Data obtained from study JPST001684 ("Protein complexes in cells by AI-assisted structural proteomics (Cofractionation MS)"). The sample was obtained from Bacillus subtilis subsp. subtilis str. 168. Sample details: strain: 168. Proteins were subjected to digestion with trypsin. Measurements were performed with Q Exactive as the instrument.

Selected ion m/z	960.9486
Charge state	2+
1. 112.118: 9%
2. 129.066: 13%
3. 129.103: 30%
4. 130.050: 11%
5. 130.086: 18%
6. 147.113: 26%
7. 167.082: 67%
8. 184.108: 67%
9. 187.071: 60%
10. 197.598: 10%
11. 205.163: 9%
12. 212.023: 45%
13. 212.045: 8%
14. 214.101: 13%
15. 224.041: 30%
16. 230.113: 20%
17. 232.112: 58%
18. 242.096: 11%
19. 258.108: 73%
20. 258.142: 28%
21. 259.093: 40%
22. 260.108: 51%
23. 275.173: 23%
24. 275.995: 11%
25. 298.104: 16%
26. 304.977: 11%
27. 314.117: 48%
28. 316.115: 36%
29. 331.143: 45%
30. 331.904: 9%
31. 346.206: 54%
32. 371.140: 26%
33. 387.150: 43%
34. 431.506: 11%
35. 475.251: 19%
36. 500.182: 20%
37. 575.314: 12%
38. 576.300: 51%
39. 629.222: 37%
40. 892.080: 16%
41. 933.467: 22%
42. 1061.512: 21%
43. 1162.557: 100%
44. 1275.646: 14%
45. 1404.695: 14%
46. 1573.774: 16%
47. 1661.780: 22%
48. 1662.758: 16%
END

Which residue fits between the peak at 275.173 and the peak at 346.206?
A residue mass of 71.037, that of alanine (A), matches the observed gap of 71.033.

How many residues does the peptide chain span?
17 residues long.

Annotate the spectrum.
129.066 is int. AG; 129.103 is y1-H2O; 130.086 is y1-NH3; 147.113 is y1; 187.071 is int. GE; 230.113 is int. TQ; 232.112 is a2; 242.096 is b2-H2O; 258.108 is int. QE; 258.142 is y2-NH3; 259.093 is int. EE; 260.108 is b2; 275.173 is y2; 298.104 is int. GEE-H2O; 314.117 is b3-NH3; 316.115 is int. GEE; 331.143 is b3; 346.206 is y3; 371.140 is b4-NH3; 387.150 is int. QEE; 475.251 is y4; 500.182 is b5-NH3; 576.300 is y5; 629.222 is b6-NH3; 933.467 is y8; 1061.512 is y9; 1162.557 is y10; 1275.646 is y11; 1404.695 is y12; 1661.780 is y15

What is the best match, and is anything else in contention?
1. QMAGEEITQEEVTQ(deam)AQK - 98%